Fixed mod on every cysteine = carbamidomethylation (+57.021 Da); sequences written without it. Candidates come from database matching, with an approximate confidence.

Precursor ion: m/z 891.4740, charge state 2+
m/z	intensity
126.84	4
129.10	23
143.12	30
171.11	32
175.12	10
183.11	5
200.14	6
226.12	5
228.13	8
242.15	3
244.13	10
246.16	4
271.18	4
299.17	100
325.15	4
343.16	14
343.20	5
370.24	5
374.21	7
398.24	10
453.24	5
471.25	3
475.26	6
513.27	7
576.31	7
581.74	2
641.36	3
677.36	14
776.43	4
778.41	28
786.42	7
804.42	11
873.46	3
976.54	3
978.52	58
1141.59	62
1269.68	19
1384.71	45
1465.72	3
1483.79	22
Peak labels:
ion	m/z
b3	299.17
y11	1141.59
y10	978.52
y13	1384.71
b2	171.11
a2	143.12
y8	778.41
y14	1483.79
y12	1269.68
y7	677.36
internal-QVD	343.16
b7	804.42
internal-DK	244.13
b4	398.24
y1	175.12
internal-QV	228.13
y6	576.31
y4	374.21
b7-18	786.42
b5	513.27
internal-QV-28	200.14
y5	475.26
internal-VDK	343.20
a4	370.24
a3	271.18
y2	246.16
a7	776.43
internal-IQ	242.15
b8-18	873.46
b6	641.36
internal-QVDK	471.25
Candidate: GIQVDKYSLTTTTGAAR
Certainty: 0.99
Also possible: nothing close
Elemental formula: C76H128N22O27
Intensity explained: 91%
Backbone bonds with an ion: 13 of 16
Protein match: Uncharacterized protein (LtaPh_3301000, A0A640KPW1)
Measured neutral mass: 1780.933 Da
Residues the ladder does not order: G1-I2, S8-L9, G14-A15

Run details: Species listed for the study: Leishmania tarentolae and Trypanosoma cruzi cruzi. Enzyme used for proteolysis: trypsin. Acquired on Q Exactive with HCD.